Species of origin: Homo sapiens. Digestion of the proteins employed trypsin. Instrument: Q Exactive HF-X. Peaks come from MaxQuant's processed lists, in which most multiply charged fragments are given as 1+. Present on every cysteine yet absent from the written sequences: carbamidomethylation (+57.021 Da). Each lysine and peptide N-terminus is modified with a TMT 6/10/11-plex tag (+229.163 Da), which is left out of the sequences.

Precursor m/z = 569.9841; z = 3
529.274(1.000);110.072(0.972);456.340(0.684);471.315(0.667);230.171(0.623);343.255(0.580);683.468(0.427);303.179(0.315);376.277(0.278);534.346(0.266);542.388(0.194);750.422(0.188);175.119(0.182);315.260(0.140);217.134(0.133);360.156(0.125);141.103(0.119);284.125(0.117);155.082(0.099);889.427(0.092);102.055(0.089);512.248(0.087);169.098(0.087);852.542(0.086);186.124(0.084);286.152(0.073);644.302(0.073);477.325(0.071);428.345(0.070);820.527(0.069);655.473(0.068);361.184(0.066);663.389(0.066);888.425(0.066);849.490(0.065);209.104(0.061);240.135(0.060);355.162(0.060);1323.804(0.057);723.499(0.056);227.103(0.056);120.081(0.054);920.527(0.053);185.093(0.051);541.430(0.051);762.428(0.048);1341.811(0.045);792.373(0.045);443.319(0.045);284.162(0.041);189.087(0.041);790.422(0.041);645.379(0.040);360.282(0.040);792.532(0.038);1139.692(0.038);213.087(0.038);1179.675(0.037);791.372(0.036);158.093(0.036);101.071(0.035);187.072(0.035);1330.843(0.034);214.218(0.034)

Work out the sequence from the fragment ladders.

The precursor ion (m/z 569.9841, charge 3+) has a neutral mass of 1706.930 Da.

y series (read from the C-terminus; start 19.018, water plus a proton):
y1 175.119: +156.101 = R
y2 303.179: +128.060 = Q
y4 529.274: +226.095 = possibly E + P (order not shown)
y5 644.302: +115.028 = D
y6 791.372: +147.070 = F
y7 888.425: +97.053 = P
Subtracting the last y ion from MH+: 819.51 = an open gap

b-ion series, N-terminus onward, starting at 1.007 (a proton):
b1 343.255: +342.248 = L/I with the terminal +229.16
b2 471.315: +128.060 = Q
b4 683.468: +212.153 = possibly L/I + V (order not shown)
b5 820.527: +137.059 = H
b 1179.675: +359.148 = an open gap

Putting the steps together: LQ(212.153 Da)HPFD(226.095 Da)QR. This is not a full sequence. L stands for leucine or isoleucine, which have the same mass.

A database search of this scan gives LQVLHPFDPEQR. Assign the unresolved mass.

212.153 Da is VL, whose residues add up to 212.152.
226.095 Da is PE, whose residues add up to 226.095.
Calculated mass 1706.931 Da; observed 1706.930 Da.

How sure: firm, 99%
Peak identities: Q immonium 101.071, E immonium 102.055, H immonium 110.072, F immonium 120.081, y1-NH3 158.093, y1 175.119, int. DP-CO 185.093, int. DP 213.087, int. PE 227.103, cleaved tag 230.171, y2-NH3 286.152, y2 303.179, a1 315.260, b1 343.255, int. PEQ 355.162, int. PFD 360.156, a2 443.319, b2 471.315, y4-NH3 512.248, y4 529.274, a3 542.388, y5 644.302, a4 655.473, b4 683.468, y6 791.372, a5 792.532, b5 820.527, y7 888.425, b8 1179.675